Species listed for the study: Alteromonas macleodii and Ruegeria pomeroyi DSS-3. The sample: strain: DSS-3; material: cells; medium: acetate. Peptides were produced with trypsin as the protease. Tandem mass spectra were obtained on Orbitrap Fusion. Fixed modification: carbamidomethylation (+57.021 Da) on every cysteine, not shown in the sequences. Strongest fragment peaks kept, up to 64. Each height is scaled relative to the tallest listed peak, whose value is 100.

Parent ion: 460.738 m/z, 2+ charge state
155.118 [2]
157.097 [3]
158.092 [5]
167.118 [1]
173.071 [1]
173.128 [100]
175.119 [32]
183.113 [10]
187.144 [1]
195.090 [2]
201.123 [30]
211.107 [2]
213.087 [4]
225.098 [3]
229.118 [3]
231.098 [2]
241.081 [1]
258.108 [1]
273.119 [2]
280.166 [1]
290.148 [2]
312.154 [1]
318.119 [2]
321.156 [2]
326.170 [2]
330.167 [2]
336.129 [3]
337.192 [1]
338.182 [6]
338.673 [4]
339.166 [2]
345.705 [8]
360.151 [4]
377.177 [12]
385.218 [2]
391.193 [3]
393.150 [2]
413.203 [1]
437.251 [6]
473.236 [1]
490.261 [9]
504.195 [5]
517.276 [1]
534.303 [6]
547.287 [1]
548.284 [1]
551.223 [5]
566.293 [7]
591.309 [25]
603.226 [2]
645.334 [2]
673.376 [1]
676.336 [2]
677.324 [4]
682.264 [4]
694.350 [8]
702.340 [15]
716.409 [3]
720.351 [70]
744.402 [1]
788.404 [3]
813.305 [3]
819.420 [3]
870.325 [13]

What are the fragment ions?
m/z 175.12: y1 +R
m/z 290.15: y2 +D
m/z 377.18: y3 +S
m/z 490.26: y4 +L
m/z 591.31: y5 +T
m/z 720.35: y6 +E
m/z 819.42: y7 +V
m/z 201.12: b2 +TV
m/z 330.17: b3 +E
m/z 158.09: y1-NH3
m/z 273.12: y2-NH3
m/z 360.15: y3-NH3
m/z 473.24: y4-NH3
m/z 702.34: y6-H2O
m/z 183.11: b2-H2O
m/z 312.15: b3-H2O
m/z 413.20: b4-H2O
m/z 173.13: a2
m/z 213.09: internal-ET-H2O
m/z 231.10: internal-ET

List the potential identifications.
- TVETLSDR 0.99
Looks chimeric with: LDRPYVR (2+, m/z 459.76): b2 229.12, b3 385.22, y3 437.25, y4 534.30, b5 645.33, b6 744.40